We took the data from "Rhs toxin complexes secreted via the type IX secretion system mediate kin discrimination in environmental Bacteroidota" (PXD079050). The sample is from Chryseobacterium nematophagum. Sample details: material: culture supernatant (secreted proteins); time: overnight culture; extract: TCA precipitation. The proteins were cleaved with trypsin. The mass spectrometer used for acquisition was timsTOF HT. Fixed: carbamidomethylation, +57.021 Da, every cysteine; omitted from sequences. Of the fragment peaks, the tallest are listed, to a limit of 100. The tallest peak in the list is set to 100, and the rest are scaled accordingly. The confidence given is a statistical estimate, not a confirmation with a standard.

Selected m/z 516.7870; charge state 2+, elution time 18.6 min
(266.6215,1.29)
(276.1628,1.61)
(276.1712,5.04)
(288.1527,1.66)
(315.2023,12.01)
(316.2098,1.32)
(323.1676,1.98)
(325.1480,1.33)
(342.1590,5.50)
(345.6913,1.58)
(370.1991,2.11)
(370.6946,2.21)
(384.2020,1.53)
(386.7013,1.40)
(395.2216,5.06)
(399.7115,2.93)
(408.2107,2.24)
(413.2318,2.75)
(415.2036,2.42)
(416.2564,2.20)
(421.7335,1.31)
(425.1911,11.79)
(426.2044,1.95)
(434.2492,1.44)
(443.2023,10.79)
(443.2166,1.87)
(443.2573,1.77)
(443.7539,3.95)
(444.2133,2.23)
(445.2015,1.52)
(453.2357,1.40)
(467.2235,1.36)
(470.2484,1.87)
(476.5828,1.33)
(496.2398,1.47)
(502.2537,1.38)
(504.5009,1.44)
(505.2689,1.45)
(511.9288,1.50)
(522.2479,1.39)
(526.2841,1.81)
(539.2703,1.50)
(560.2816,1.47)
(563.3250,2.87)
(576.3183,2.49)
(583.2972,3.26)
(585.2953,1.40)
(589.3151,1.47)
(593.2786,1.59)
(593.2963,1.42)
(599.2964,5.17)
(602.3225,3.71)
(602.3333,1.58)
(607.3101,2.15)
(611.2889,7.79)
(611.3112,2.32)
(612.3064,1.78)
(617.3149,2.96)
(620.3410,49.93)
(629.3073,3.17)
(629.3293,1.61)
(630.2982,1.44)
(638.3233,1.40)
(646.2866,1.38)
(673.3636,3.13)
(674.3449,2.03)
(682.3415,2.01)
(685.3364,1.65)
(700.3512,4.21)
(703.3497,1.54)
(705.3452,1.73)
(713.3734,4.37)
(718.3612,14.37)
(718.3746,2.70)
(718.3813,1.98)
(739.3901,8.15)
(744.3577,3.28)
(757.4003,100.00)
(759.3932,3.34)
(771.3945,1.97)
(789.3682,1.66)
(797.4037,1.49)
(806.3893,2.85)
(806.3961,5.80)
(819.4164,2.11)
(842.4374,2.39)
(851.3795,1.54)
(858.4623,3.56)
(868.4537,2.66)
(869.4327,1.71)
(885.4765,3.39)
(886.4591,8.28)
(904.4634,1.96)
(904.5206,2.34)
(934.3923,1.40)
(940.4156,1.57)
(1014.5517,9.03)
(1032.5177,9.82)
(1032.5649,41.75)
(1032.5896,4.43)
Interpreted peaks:
- 315.2023: y3 +PAK
- 416.2564: y4 +T
- 563.3250: y5 +F
- 620.3410: y6 +G
- 757.4003: y7 +H
- 885.4765: y8 +K
- 443.2573: y8++
- 276.1712: b2 +FK
- 413.2318: b3 +H
- 470.2484: b4 +G
- 617.3149: b5 +F
- 718.3612: b6 +T
- 408.2107: b7++ +P
- 886.4591: b8 +A
- 602.3333: y6-H2O
- 739.3901: y7-H2O
- 370.1991: y7-H2O++
- 370.6946: y7-NH3++
- 434.2492: y8-H2O++
- 395.2216: b3-H2O
- 700.3512: b6-H2O
- 797.4037: b7-H2O
- 868.4537: b8-H2O
- 869.4327: b8-NH3
- 858.4623: a8
- 1032.5649: p
- 342.1590: HGF internal
- 443.2023: HGFT internal
Top candidate: FKHGFTPAK
How sure: 0.99
Formula: C50H73N13O11
Precursor error: +4.1 ppm
Intensity explained: 62%
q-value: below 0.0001
Order taken from the database: none